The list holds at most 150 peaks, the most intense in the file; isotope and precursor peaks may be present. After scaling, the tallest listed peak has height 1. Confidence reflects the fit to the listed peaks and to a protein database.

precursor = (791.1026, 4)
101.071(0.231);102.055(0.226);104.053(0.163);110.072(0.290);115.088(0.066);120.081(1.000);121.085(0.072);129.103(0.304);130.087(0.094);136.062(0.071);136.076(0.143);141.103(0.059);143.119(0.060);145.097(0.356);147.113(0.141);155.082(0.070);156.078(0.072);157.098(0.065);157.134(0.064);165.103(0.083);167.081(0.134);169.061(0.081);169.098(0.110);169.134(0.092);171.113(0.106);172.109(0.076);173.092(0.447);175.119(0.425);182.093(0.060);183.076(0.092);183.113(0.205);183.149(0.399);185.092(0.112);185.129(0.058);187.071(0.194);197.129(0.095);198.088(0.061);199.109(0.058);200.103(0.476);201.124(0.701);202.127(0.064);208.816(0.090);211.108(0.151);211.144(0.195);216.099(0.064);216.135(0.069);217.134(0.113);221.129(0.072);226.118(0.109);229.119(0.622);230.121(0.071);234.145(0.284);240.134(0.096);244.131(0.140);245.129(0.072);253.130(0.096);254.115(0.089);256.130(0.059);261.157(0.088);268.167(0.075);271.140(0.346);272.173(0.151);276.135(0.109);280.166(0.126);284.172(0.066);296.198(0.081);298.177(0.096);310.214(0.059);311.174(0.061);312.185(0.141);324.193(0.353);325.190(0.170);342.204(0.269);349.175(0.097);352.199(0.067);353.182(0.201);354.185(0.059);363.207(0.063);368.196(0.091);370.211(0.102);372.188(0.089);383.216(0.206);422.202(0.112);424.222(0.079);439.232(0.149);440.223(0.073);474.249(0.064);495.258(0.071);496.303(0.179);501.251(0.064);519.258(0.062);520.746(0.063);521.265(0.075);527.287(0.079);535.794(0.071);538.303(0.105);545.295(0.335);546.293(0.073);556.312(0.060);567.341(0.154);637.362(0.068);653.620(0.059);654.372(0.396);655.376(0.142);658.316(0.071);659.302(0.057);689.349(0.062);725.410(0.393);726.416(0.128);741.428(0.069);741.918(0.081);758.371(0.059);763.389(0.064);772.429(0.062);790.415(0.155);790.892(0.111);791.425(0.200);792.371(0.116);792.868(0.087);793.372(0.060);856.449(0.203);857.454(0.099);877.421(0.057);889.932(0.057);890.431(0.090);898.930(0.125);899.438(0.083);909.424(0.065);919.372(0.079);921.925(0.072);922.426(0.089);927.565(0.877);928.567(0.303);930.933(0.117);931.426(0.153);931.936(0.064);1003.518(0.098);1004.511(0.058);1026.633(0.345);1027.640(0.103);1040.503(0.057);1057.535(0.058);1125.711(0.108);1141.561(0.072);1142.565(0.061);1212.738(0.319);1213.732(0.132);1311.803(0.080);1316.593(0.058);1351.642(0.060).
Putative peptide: unidentified
Measured neutral mass: 3160.381 Da

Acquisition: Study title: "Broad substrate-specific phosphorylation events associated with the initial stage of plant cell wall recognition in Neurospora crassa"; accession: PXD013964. Taxonomy: Neurospora crassa. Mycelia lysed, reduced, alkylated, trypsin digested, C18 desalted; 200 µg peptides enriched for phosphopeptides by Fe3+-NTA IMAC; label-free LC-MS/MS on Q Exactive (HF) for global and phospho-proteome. Recorded for this sample: strain: FGSC 2489; genotype: wild type; medium: Vogel's salts, pre-grown on 2% sucrose; treatment: D-glucose; dose: 2 mM; time: 2 minute; extract: IMAC phosphopeptide enrichment.